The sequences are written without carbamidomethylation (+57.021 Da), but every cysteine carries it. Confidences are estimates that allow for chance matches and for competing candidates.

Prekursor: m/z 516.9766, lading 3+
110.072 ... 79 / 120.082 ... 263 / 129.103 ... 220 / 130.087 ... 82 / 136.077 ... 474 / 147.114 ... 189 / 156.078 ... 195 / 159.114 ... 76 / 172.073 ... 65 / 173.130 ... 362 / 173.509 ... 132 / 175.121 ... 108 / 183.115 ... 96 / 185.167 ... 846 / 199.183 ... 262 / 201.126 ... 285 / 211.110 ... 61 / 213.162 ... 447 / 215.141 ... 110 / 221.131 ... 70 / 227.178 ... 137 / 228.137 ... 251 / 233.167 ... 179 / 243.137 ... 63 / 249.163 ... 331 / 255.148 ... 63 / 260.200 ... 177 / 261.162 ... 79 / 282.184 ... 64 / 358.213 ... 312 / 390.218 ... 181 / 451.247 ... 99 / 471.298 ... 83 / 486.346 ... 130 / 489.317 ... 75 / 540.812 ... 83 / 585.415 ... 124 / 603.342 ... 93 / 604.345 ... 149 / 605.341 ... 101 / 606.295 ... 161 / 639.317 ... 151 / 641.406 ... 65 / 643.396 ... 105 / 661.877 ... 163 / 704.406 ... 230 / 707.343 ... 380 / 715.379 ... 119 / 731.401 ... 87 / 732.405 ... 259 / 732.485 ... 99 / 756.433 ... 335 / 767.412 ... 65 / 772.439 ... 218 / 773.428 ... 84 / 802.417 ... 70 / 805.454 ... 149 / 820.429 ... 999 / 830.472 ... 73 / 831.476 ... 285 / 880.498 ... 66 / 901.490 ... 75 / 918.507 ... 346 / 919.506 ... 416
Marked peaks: y1 +H at 156.08, y2 +V at 255.15, y6 at 639.32, y7 +K at 767.41, y8 +I at 880.50, y10++ +TV at 540.81, y12++ +IE at 661.88, b2 +IL at 227.18, a2 at 199.18, immonium H at 110.07
First choice: ILIETVIKPSAEVH (prob. 0.90)
Formula: C71H121N17O21
Precursor error: +10.1 ppm
Intensity explained: 10%
Bonds covered: 7 of 13
From protein: V-type proton ATPase subunit G (VMA10, P48836)
Cleavage: one end was not made by the enzyme
Order taken from the database: I3-E4, T5-V6, P9-E12

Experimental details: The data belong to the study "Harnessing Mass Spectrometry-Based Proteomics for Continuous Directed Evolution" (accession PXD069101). Sample: Saccharomyces cerevisiae. Recorded for this sample: method: nano C18 LC, Orbitrap Fusion DDA, label-free. Enzyme used for proteolysis: trypsin. Dissociation method: HCD.